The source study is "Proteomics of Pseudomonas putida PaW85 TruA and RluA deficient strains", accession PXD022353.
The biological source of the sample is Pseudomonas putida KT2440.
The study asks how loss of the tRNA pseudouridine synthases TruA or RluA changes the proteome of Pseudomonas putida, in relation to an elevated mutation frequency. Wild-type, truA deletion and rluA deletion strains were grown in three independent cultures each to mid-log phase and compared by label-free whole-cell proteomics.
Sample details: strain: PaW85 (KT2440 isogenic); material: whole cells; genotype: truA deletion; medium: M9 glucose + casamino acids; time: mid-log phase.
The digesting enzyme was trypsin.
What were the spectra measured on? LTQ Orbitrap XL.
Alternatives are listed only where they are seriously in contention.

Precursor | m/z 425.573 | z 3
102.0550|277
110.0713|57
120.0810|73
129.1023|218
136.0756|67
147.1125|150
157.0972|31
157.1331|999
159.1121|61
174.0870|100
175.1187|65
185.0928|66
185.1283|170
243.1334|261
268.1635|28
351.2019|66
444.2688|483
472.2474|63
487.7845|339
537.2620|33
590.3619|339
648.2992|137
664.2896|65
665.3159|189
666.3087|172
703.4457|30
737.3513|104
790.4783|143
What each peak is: 147.1125: y1 +K; 590.3619: y5; 703.4457: y6 +I; 790.4783: y7 +S; 444.2688: y8 2+ +P; 487.7845: y9 2+ +S; 129.1023: y1-H2O; 174.0870: a2
Suggested sequence: NSVSPSISSLRK [0.99]
Mods: none
Intensity explained: 38%
Cleavages seen: 6 of 11
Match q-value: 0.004
From protein: DNA-binding transcriptional repressor PuuR-putrescine (puuR, Q88CB3)
Organism: Pseudomonas putida
Residues whose order the peaks leave open: N1-V3, S8-R11